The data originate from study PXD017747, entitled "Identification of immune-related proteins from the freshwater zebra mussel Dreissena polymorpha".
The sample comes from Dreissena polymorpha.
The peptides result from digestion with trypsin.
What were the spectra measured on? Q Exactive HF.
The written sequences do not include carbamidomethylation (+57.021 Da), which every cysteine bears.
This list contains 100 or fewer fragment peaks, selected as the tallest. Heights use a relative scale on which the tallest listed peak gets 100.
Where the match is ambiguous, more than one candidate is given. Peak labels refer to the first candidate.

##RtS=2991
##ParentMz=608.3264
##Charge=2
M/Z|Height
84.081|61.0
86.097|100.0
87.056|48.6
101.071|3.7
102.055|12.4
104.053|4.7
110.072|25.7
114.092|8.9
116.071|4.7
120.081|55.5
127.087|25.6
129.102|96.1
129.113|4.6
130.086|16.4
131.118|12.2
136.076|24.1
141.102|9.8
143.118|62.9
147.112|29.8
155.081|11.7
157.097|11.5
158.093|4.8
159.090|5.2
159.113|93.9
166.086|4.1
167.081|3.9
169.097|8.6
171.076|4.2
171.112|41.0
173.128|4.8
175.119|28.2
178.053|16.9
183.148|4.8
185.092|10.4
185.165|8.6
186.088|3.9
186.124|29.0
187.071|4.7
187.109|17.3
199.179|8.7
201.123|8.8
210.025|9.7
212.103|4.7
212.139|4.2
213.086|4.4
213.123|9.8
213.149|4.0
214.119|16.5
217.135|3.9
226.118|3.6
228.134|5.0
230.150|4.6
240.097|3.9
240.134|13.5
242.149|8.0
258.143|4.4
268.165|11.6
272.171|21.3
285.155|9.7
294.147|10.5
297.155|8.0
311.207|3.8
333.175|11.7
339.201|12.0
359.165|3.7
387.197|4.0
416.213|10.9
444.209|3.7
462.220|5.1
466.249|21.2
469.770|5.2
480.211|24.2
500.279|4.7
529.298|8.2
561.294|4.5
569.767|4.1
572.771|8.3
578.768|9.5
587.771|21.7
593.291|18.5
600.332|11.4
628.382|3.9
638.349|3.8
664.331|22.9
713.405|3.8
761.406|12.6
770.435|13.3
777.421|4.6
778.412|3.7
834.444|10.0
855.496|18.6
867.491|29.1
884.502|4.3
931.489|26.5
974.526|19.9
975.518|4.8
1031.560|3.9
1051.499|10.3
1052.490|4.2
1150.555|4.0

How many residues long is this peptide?
12 residues.

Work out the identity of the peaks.
147.112 -> y_1 +K; 294.147 -> y_2 +M(+15.99); 480.211 -> y_4 +GE; 593.291 -> y_5 +I; 664.331 -> y_6 +A; 777.421 -> y_7 +L; 834.444 -> y_8 +G; 931.489 -> y_9 +P; 466.249 -> y_9++; 171.112 -> b_2 +GL; 285.155 -> b_3 +N; 129.102 -> y_1-H2O; 130.086 -> y_1-NH3; 230.150 -> y_2-CH4SO; 416.213 -> y_4-CH4SO; 529.298 -> y_5-CH4SO; 600.332 -> y_6-CH4SO; 770.435 -> y_8-CH4SO; 867.491 -> y_9-CH4SO; 143.118 -> a_2; 242.149 -> internal GLA; 268.165 -> internal PGL; 339.201 -> internal PGLA; 84.081 -> imm. K-NH3; 86.097 -> imm. L/I; 87.056 -> imm. N; 102.055 -> imm. E; 104.053 -> imm. M

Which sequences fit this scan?
GLNPGLAIGEM(+15.99)K - high, 99%

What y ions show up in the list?
y1, y2, y4, y5, y6, y7, y8 and y9.

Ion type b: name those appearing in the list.
b2 and b3.

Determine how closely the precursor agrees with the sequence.
By calculation the m/z is 608.3237, which means an error of +4.4 ppm.

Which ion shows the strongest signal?
The ion at m/z 86.097 is imm. L/I, corresponding to the immonium ion of leucine or isoleucine.